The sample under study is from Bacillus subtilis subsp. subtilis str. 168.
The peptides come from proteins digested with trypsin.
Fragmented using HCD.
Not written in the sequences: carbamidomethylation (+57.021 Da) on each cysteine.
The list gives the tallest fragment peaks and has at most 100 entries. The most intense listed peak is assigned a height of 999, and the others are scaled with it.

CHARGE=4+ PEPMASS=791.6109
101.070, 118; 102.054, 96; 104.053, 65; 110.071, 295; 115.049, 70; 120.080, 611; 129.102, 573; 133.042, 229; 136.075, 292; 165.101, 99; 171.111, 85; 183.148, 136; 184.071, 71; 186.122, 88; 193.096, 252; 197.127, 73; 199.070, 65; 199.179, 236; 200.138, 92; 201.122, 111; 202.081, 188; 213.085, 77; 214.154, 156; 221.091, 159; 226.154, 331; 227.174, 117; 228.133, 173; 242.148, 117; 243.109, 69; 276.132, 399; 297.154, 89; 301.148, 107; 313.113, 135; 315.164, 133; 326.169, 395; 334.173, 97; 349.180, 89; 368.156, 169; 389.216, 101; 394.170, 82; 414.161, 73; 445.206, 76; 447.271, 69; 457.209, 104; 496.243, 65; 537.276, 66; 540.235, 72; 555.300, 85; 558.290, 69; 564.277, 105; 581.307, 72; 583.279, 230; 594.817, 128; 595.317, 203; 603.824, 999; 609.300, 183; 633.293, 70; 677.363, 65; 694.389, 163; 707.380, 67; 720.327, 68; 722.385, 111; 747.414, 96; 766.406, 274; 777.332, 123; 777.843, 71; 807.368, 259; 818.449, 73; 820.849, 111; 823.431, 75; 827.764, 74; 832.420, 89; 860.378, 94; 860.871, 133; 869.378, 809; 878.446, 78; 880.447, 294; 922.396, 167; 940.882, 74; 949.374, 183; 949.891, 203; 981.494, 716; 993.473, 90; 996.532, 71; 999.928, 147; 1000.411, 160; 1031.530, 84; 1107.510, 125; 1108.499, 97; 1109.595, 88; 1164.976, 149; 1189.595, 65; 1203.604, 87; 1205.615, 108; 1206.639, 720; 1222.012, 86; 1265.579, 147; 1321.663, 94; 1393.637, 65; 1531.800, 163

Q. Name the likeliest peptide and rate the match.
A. {"GYFQLILGGSETCPSCQGTGKDSHSFSSR": "confident, 99%"}

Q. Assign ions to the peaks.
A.
349.180	y3 +SSR
496.243	y4 +F
583.279	y5 +S
807.368	y7 +SH
922.396	y8 +D
1107.510	y10 +GK
1265.579	y12 +GT
633.293	y12++
1393.637	y13 +Q
777.332	y14++ +C
820.849	y15++ +S
869.378	y16++ +P
1164.976	y22++
221.091	b2 +GY
368.156	b3 +F
609.300	b5 +QL
722.385	b6 +I
860.378	y16-H2O++
860.871	y16-NH3++
940.882	y17-NH3++
193.096	a2
581.307	a5
694.389	a6
184.071	internal GGS-H2O
202.081	internal GGS
228.133	internal LGG
301.148	internal GKD
315.164	internal LGGS
389.216	internal FQL
101.070	Imm-Q
102.054	Imm-E
110.071	Imm-H
120.080	Imm-F
133.042	Imm-C(cam)
136.075	Imm-Y

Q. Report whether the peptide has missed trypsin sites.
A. Total missed: 1 (after K21).

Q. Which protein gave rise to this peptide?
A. Uncharacterized protein YuiA (yuiA, O32110), residues 19 to 47.

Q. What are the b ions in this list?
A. b2, b3, b5 and b6.

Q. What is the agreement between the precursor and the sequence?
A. The calculated m/z is 791.6107, so the error is +0.3 ppm.